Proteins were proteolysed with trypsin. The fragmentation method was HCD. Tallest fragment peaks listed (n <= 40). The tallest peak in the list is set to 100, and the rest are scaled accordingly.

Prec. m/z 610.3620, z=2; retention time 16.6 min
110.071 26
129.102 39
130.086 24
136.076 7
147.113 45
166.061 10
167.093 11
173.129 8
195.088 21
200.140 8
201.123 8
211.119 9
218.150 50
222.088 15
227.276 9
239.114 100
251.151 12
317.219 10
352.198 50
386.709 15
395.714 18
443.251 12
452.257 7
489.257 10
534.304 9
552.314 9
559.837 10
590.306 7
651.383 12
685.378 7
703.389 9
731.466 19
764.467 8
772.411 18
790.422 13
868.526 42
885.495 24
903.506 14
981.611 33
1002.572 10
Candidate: THLHTLSLVAK, probability 0.99
PTMs: none | Formula: C55H94N16O15 | Explained intensity: 85% | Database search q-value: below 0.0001 | Residues the ladder does not order: none
Annotation: 110.071 = H immonium, 129.102 = y1-H2O, 130.086 = y1-NH3, 147.113 = y1, 200.140 = y2-H2O, 201.123 = y2-NH3, 211.119 = a2, 218.150 = y2, 239.114 = b2, 251.151 = int. HL, 317.219 = y3, 352.198 = b3, 386.709 = b7-H2O++, 395.714 = b7++, 443.251 = b8-H2O++, 452.257 = b8++, 489.257 = b4, 559.837 = y10++, 590.306 = b5, 685.378 = b6-H2O, 703.389 = b6, 731.466 = y7, 772.411 = b7-H2O, 790.422 = b7, 868.526 = y8, 885.495 = b8-H2O, 903.506 = b8, 981.611 = y9, 1002.572 = b9